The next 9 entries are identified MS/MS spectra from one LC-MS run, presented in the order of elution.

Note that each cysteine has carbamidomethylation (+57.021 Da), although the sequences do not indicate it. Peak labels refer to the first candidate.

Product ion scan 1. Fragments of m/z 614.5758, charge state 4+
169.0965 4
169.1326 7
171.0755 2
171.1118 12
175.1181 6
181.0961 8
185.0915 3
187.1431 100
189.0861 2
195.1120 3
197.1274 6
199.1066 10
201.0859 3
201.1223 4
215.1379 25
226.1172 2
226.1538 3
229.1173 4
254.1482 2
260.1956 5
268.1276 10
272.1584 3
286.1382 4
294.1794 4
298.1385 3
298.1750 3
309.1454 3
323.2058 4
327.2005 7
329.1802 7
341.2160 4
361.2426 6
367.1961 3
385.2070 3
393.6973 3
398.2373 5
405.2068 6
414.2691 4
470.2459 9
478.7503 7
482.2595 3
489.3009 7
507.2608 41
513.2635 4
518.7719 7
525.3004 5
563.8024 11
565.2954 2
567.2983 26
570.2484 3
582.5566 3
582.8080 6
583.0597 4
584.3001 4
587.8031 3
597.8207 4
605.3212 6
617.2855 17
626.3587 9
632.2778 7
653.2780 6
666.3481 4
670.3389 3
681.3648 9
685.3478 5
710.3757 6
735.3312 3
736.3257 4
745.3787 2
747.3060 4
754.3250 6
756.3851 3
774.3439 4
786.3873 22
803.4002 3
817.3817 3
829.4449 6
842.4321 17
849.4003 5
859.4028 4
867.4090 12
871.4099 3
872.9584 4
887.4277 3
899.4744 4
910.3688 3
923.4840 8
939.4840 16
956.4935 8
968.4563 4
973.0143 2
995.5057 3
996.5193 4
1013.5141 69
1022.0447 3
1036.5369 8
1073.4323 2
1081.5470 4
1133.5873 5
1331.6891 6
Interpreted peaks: 175.1181: y1 +R, 405.2068: y3 +TE, 617.2855: y5 +PD, 309.1454: y5++, 745.3787: y6 +K, 842.4321: y7 +P, 939.4840: y8 +P, 470.2459: y8++, 1036.5369: y9 +P, 518.7719: y9++, 1133.5873: y10 +P, 567.2983: y10++, 1331.6891: y12 +PT, 666.3481: y12++, 829.4449: y15++ +PTK, 872.9584: y16++ +S, 923.4840: y17++ +T, 973.0143: y18++ +V, 681.3648: y19+++ +P, 582.5566: y22++++ +PTS, 226.1172: b3 +GAP, 710.3757: b15++, 268.1276: int(PTS-H2O), 286.1382: int(PTS), 298.1750: int(PVT), 323.2058: int(PPK), 327.2005: int(PTK), 385.2070: int(TSPV), 482.2595: int(PTSPV), 525.3004: int(PTKPT), 582.8080: y22++++ 13C, 583.0597: y22++++ 13C2
Top candidate: GAPTSPVTSPTKPTPPPPKPDTER (confidence 99%)
Calculated monoisotopic mass: 2454.2755 Da; Species: Sparus aurata; Residues whose order the peaks leave open: G1-A2, T4-S5, P10-K12, P13-T14, P20-D21, T22-E23

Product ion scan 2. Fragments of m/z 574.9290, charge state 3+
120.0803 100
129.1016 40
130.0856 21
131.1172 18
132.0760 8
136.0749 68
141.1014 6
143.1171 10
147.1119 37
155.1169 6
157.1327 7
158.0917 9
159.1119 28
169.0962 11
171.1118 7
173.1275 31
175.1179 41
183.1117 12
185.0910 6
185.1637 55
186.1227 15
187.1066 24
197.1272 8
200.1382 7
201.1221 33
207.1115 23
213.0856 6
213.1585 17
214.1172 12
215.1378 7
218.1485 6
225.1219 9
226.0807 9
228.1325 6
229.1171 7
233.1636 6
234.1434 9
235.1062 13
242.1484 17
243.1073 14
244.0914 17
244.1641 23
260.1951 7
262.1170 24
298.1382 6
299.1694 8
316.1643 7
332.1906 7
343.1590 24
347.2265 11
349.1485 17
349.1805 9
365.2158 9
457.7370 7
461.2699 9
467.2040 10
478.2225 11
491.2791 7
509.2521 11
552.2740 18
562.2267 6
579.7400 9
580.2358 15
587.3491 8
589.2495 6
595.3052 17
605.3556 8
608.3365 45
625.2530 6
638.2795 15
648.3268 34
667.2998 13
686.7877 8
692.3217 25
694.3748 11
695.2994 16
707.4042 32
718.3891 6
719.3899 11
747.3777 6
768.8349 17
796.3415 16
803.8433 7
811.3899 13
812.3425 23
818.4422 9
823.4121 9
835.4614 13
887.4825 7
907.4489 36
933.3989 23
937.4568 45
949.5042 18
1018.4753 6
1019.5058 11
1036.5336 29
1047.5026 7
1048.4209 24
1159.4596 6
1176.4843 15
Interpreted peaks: 175.1179: y1 +R, 552.2740: y4 +FTE, 667.2998: y5 +D, 796.3415: y6 +E, 933.3989: y7 +H, 467.2040: y7++, 1048.4209: y8 +D, 1176.4843: y9 +Q, 638.2795: y10++ +V, 695.2994: y11++ +N, 768.8349: y12++ +F, 812.3425: y13++ +S, 187.1066: b2 +VS, 158.0917: y1-NH3, 1159.4596: y9-NH3, 579.7400: y9-H2O++, 580.2358: y9-NH3++, 686.7877: y11-NH3++, 803.8433: y13-NH3++, 169.0962: b2-H2O, 316.1643: b3-H2O, 159.1119: a2, 343.1590: int(VQD), 349.1485: int(SFN), 120.0803: F immonium
Top candidate: VSFNVQDHEDFTER (confidence 99%)
Calculated monoisotopic mass: 1721.7645 Da; Species: Sparus aurata; Residues whose order the peaks leave open: F11-E13

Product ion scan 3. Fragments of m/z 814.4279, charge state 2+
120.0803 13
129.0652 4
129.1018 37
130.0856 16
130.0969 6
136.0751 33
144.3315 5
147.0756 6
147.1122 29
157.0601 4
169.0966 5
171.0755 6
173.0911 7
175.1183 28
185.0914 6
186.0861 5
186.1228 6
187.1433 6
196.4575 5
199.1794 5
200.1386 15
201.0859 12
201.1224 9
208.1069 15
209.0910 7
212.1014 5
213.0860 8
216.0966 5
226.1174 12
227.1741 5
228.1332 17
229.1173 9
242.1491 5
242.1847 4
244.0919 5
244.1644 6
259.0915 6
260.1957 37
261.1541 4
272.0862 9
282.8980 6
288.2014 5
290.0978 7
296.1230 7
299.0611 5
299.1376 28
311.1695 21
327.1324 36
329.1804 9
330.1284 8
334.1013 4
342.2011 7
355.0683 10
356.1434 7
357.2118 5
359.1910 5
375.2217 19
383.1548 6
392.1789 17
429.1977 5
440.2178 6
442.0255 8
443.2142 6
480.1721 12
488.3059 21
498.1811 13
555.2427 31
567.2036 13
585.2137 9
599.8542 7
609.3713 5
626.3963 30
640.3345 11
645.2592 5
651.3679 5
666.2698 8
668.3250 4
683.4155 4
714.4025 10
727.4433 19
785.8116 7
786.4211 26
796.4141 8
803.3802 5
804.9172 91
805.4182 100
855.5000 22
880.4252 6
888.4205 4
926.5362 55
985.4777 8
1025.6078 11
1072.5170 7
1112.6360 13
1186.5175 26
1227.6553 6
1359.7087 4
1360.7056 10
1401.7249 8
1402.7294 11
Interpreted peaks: 175.1183: y1 +R, 288.2014: y2 +L, 626.3963: y5 +PQL, 727.4433: y6 +T, 855.5000: y7 +Q, 926.5362: y8 +A, 1025.6078: y9 +V, 1112.6360: y10 +S, 1227.6553: y11 +D, 1401.7249: y13 +SS, 226.1174: b2 +QP, 609.3713: y5-NH3, 208.1069: b2-H2O, 209.0910: b2-NH3, 296.1230: b3-NH3, 383.1548: b4-NH3, 498.1811: b5-NH3, 585.2137: b6-NH3, 804.9172: precursor-H2O++, 272.0862: int(SSD-H2O), 290.0978: int(SSD), 805.4182: precursor-H2O++ 13C, 1402.7294: y13 13C
Top candidate: QPSSDSVAQTPQLLR as its M+1 isotope (confidence 99%)
Calculated monoisotopic mass: 1625.8373 Da; Species: Sparus aurata; Residues whose order the peaks leave open: Q1-P2, P11-L13

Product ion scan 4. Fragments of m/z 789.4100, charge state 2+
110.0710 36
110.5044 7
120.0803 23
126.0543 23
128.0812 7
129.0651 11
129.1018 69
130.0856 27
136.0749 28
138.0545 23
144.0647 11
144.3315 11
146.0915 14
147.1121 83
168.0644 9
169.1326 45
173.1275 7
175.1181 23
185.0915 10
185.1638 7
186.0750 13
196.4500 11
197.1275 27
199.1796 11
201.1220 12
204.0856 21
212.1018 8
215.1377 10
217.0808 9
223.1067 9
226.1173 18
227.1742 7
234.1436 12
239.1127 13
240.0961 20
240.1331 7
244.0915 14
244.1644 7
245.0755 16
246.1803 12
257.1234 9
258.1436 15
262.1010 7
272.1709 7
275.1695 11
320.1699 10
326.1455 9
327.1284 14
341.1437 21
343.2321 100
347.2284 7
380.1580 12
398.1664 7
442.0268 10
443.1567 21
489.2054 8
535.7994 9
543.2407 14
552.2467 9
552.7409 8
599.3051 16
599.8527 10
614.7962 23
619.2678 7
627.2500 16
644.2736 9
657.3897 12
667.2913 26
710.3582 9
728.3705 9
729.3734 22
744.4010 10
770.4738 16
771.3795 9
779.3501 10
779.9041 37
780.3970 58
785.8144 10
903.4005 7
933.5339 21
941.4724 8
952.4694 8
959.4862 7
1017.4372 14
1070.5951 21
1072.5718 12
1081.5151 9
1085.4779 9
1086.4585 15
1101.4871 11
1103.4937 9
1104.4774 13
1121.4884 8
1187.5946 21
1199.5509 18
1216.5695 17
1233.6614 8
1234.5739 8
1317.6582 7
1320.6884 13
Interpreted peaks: 147.1121: y1 +K, 246.1803: y2 +V, 343.2321: y3 +P, 657.3897: y6 +NSL, 770.4738: y7 +L, 933.5339: y8 +Y, 1070.5951: y9 +H, 535.7994: y9++, 1233.6614: y10 +Y, 1320.6884: y11 +S, 257.1234: b2 +QQ, 644.2736: b5 +SYH, 1121.4884: b9, 1234.5739: b10 +L, 129.1018: y1-H2O, 130.0856: y1-NH3, 239.1127: b2-H2O, 240.0961: b2-NH3, 326.1455: b3-H2O, 327.1284: b3-NH3, 489.2054: b4-H2O, 627.2500: b5-NH3, 903.4005: b7-NH3, 1017.4372: b8-NH3, 1103.4937: b9-H2O, 1104.4774: b9-NH3, 552.2467: b9-H2O++, 552.7409: b9-NH3++, 1216.5695: b10-H2O, 779.9041: precursor-H2O++, 780.3970: precursor-NH3++, 169.1326: int(PV-CO), 173.1275: int(SL-CO), 197.1275: int(PV), 201.1220: int(SL), 110.0710: H immonium, 136.0749: Y immonium
Top candidate: QQSYHYLNSLPVK as its M+1 isotope (confidence 99%)
Calculated monoisotopic mass: 1575.8045 Da; Species: Sparus aurata; Residues whose order the peaks leave open: N8-S9

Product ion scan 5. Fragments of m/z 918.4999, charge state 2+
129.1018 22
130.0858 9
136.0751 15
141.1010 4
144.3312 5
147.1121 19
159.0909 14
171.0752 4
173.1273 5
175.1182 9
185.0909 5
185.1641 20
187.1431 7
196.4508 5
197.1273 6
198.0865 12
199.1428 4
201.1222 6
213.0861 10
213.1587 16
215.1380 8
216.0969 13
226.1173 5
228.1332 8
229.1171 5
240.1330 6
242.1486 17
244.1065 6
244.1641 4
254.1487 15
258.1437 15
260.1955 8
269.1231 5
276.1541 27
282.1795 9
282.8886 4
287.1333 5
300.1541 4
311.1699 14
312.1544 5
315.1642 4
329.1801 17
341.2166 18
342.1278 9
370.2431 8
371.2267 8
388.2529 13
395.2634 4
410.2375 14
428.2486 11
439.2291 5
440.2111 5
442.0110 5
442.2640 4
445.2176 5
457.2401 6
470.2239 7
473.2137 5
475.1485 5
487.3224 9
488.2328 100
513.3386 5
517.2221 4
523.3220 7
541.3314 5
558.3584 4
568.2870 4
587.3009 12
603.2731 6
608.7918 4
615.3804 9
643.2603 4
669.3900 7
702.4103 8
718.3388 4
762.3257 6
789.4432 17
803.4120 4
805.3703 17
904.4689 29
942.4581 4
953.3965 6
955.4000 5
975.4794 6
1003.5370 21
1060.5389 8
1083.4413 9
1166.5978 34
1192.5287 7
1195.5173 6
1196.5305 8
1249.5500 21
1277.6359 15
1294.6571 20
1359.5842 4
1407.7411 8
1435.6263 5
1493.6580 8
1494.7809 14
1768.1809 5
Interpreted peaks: 147.1121: y1 +K, 260.1955: y2 +L, 388.2529: y3 +Q, 487.3224: y4 +V, 558.3584: y5 +A, 615.3804: y6 +G, 702.4103: y7 +S, 789.4432: y8 +S, 904.4689: y9 +D, 1003.5370: y10 +V, 1166.5978: y11 +Y, 1294.6571: y12 +Q, 1407.7411: y13 +L, 1494.7809: y14 +S, 213.1587: b2 +VL, 341.2166: b3 +Q, 428.2486: b4 +S, 541.3314: b5 +L, 669.3900: b6 +Q, 1277.6359: b12, 129.1018: y1-H2O, 130.0858: y1-NH3, 370.2431: y3-H2O, 371.2267: y3-NH3, 803.4120: y15-NH3++, 410.2375: b4-H2O, 523.3220: b5-H2O, 185.1641: a2, 513.3386: a5, 198.0865: int(SGA-H2O), 216.0969: int(SGA), 228.1332: int(GAV), 311.1699: int(LQS-H2O), 315.1642: int(SGAV), 329.1801: int(LQS), 442.2640: int(LQSL), 457.2401: int(QSLQ), 136.0751: Y immonium
Top candidate: VLQSLQYVDSSGAVQLK as its M+1 isotope (confidence 99%)
Calculated monoisotopic mass: 1833.9836 Da; Species: Sparus aurata; Residues whose order the peaks leave open: V1-L2

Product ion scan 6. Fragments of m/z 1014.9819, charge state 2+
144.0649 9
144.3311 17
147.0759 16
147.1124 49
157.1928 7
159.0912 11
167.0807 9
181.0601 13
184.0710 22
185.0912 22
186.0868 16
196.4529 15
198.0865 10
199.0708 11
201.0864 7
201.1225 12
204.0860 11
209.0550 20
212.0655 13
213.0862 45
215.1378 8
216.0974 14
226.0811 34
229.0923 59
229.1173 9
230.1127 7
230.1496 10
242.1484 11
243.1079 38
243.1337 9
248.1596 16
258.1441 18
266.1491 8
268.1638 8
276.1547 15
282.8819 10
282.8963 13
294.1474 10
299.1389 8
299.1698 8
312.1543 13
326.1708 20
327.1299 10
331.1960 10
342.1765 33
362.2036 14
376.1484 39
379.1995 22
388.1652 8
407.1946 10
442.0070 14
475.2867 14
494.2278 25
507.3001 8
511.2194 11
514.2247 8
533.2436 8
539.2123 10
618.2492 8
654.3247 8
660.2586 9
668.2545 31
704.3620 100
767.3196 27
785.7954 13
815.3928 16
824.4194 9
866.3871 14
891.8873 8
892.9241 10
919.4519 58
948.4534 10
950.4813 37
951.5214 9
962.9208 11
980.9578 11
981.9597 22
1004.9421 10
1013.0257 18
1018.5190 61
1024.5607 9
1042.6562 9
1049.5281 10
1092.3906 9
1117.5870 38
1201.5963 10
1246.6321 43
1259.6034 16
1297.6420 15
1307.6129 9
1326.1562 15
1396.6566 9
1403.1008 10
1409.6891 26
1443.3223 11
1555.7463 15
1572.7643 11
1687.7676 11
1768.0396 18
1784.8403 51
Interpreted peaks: 147.1124: y1 +K, 248.1596: y2 +T, 379.1995: y3 +M, 494.2278: y4 +D, 704.3620: y6 +PI, 919.4519: y8 +SQ, 1018.5190: y9 +V, 1117.5870: y10 +V, 1246.6321: y11 +E, 1409.6891: y12 +Y, 1572.7643: y13 +Y, 1687.7676: y14 +D, 1784.8403: y15 +P, 892.9241: y15++, 243.1079: b2 +NQ, 618.2492: b5 +PDY, 230.1496: y2-H2O, 815.3928: y7-NH3, 226.0811: b2-NH3, 326.1708: int(PID), 376.1484: int(PDY), 539.2123: int(PDYY), 668.2545: int(PDYYE), 767.3196: int(PDYYEV)
Top candidate: NQPDYYEVVSQPIDMTK as its M+2 isotope (confidence 99%)
Calculated monoisotopic mass: 2025.9354 Da; Species: Sparus aurata; Residues whose order the peaks leave open: N1-Q2, S10-Q11, P12-I13

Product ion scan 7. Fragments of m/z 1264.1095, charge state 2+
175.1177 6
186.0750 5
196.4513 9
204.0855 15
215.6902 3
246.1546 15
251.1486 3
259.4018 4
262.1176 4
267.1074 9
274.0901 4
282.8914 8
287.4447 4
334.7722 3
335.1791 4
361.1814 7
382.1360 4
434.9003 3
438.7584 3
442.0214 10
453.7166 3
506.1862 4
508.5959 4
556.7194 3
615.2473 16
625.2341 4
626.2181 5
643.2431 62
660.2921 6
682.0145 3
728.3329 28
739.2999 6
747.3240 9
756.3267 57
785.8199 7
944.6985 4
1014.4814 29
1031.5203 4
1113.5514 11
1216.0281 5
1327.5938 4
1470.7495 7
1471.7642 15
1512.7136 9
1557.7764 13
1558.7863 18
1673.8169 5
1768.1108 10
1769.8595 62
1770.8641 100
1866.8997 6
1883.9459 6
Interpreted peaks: 175.1177: y1 +R, 246.1546: y2 +A, 361.1814: y3 +D, 660.2921: y6 +PSD, 747.3240: y7 +S, 1014.4814: y10 +PVA, 1113.5514: y11 +V, 1470.7495: y14 +PFI, 1557.7764: y15 +S, 1769.8595: y17 +PD, 262.1176: b2 +FN, 506.1862: b4 +DE, 643.2431: b5 +H, 756.3267: b6 +I, 625.2341: b5-H2O, 626.2181: b5-NH3, 739.2999: b6-NH3, 615.2473: a5, 728.3329: a6, 251.1486: int(HI), 267.1074: int(EH), 382.1360: int(DEH), 1471.7642: y14 13C, 1558.7863: y15 13C, 1770.8641: y17 13C
Top candidate: FNDEHIPDSPFIVPVASPSDDAR as its M+2 isotope (confidence 99%)
Calculated monoisotopic mass: 2524.1870 Da; Species: Sparus aurata; Residues whose order the peaks leave open: F1-N2, D3-E4, P7-D8, P10-I12, P14-A16, P18-D20

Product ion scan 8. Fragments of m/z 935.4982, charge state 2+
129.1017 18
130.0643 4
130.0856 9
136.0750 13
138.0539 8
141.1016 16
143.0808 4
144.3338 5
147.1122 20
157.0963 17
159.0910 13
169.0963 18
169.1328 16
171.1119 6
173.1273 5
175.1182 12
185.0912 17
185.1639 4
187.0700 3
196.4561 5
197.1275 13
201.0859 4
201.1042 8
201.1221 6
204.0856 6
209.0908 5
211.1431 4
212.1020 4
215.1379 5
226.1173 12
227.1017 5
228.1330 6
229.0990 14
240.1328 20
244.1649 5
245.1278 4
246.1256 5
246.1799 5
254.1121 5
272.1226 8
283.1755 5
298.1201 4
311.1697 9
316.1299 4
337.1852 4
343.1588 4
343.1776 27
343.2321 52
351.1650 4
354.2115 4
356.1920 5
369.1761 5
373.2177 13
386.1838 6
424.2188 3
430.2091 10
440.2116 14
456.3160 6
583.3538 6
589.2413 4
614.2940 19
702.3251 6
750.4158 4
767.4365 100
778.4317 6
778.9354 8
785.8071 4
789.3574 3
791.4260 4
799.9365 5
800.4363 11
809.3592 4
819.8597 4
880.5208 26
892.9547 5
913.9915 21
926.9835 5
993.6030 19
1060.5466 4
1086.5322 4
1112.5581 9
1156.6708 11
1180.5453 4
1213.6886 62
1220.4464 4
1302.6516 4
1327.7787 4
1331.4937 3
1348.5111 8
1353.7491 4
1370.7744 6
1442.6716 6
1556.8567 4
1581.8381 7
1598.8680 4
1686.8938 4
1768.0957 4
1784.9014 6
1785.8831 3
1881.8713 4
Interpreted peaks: 175.1182: y1 +R, 373.2177: y3 +PT, 583.3538: y5 +PL, 767.4365: y7 +PS, 880.5208: y8 +I, 993.6030: y9 +L, 1156.6708: y10 +Y, 1213.6886: y11 +G, 185.0912: b2 +SP, 272.1226: b3 +S, 369.1761: b4 +P, 356.1920: y3-NH3, 750.4158: y7-NH3, 254.1121: b3-H2O, 351.1650: b4-H2O, 157.0963: a2, 298.1201: int(SPM-H2O), 316.1299: int(SPM), 136.0750: Y immonium
Top candidate: SPSPMRGYLIPSPLPTR as its M+1 isotope (confidence 90%)
Calculated monoisotopic mass: 1867.9978 Da; Species: Sparus aurata; Residues whose order the peaks leave open: S1-P2, M5-R6, P11-S12, P13-L14, P15-T16

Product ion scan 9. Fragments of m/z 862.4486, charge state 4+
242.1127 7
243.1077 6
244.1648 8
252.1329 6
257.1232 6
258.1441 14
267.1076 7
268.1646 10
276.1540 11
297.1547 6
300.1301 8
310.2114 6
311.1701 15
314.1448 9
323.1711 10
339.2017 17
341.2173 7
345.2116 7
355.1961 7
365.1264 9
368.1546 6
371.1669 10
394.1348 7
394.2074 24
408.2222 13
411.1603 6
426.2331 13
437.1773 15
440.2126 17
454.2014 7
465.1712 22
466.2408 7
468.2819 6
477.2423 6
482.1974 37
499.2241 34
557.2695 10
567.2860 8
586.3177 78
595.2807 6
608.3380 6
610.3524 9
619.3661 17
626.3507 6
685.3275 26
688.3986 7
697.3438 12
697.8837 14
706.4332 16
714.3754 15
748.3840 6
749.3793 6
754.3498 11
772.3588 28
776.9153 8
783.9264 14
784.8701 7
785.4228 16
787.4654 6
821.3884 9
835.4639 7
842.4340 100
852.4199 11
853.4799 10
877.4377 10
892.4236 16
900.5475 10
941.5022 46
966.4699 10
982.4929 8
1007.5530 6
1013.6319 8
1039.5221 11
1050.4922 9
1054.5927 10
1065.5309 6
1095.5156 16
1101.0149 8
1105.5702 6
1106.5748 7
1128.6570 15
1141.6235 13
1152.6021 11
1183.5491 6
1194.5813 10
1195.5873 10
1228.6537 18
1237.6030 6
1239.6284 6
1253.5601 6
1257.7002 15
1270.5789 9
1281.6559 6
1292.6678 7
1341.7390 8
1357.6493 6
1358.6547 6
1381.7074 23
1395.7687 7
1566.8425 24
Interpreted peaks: 276.1540: y2 +EK, 586.3177: y5 +PNV, 714.3754: y6 +Q, 785.4228: y7 +A, 842.4340: y8 +G, 941.5022: y9 +V, 1054.5927: y10 +L, 1141.6235: y11 +S, 1228.6537: y12 +S, 1341.7390: y13 +L, 1566.8425: y15 +PQ, 783.9264: y15++, 300.1301: b3 +NAN, 371.1669: b4 +A, 499.2241: b6 +GA, 821.3884: b10, 892.4236: b11 +A, 1183.5491: b13 +YQ, 1270.5789: b14 +S, 258.1441: y2-H2O, 697.3438: y6-NH3, 411.1603: b5-NH3, 482.1974: b6-NH3, 1253.5601: b14-NH3, 243.1077: int(NAG), 252.1329: int(PPG), 257.1232: int(ANA), 268.1646: int(PLG), 297.1547: int(APQ), 311.1701: int(PNV), 314.1448: int(ANAG), 323.1711: int(GAPP), 339.2017: int(PQL), 341.2173: int(LVGA), 355.1961: int(SPLG), 394.2074: int(PPGAA), 426.2331: int(QSPL), 440.2126: int(PNVE), 468.2819: int(PLGLS), 557.2695: int(PPGAAY), 626.3507: int(PQLSSL)
Top candidate: NANAGAPPGAAYQSPLGLSAAPQLSSLVGAQPNVEK as its M+1 isotope (confidence 99%)
Calculated monoisotopic mass: 3444.7637 Da; Species: Sparus aurata; Residues whose order the peaks leave open: N1-N3, G5-A6, P7-A10, Y12-Q13, P15-A21, P22-Q23, P32-V34, E35-K36

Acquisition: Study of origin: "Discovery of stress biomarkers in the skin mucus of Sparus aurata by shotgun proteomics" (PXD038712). The sample was prepared from Sparus aurata. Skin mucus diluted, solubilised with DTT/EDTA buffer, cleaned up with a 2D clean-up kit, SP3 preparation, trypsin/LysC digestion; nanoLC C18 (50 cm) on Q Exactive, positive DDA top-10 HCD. Sample details: material: skin mucus; treatment: hypoxia. The proteins underwent trypsin digestion. Instrument of acquisition: Q Exactive.